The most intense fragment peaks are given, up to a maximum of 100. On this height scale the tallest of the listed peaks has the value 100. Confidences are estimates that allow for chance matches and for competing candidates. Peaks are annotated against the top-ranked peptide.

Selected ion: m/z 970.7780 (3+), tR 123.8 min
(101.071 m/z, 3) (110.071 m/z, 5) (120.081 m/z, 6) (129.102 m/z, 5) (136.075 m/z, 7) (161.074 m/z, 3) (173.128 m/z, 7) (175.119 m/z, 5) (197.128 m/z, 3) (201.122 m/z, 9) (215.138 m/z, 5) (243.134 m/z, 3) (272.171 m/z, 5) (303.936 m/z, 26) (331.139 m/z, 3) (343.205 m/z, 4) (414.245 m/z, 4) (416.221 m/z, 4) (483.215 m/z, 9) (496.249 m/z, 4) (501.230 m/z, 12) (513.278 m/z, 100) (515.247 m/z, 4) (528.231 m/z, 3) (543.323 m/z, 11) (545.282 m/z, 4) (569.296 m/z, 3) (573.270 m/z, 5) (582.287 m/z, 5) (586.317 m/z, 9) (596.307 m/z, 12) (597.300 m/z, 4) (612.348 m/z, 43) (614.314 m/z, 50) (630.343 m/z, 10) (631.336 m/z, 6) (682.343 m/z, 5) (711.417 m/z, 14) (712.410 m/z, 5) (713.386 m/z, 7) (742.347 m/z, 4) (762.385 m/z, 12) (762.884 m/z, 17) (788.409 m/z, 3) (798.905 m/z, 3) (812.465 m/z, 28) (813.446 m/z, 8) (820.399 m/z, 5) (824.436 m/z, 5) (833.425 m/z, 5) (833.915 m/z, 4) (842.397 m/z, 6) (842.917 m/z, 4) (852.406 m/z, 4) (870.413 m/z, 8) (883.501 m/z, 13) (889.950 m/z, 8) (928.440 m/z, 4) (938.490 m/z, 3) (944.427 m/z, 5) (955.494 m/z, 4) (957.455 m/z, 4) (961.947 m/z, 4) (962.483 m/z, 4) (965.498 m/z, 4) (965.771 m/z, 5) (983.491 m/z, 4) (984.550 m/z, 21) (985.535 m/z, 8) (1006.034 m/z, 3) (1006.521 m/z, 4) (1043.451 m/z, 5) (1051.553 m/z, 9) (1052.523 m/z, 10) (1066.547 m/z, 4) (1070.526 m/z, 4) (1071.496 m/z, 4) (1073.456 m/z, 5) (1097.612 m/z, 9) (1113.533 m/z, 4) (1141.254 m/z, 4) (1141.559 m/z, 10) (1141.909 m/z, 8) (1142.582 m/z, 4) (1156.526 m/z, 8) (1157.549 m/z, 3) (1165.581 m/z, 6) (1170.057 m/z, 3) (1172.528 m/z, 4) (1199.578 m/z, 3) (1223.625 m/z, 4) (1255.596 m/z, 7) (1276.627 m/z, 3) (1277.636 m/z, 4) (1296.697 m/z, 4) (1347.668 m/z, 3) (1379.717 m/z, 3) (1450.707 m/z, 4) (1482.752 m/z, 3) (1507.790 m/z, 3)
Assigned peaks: y1 +R 175.12, y2 +P 272.17, y3 +A 343.21, y4 +A 414.25, y5 +M 545.28, y6 +H 682.34, y8 +MM 944.43, y9 +E 1073.46, y10 +V 1172.53, b5 630.34, b10++ 582.29, b11 +L 1276.63, b12 +A 1347.67, y9-H2O++ 528.23, imm(H) 110.07, imm(F) 120.08, b11 iso1 1277.64
Proposed peptides:
#1 RSSLWPMTFGLAC[+57.0215]C[+57.0215]AVEMMHMAAPR, fairly confident
Mods: carbamidomethylation on C13 and carbamidomethylation on C14
Monoisotopic mass: 2909.3090 Da
Precursor mass error: +1.1 ppm
Explained intensity: 10%
Bonds covered: 13 of 24
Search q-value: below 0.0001
Protein: NADH dehydrogenase [ubiquinone] iron-sulfur protein 7, mitochondrial (Ndufs7, Q9DC70)
Residues: 87-111
Protein's organism: Mus musculus
Order not fixed by the main ion series: R1-W5, P6-G10, C13-A15

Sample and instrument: Sample from Mus musculus. Proteolysis: trypsin. MS2 spectra: HCD, acquired on Q Exactive HF-X.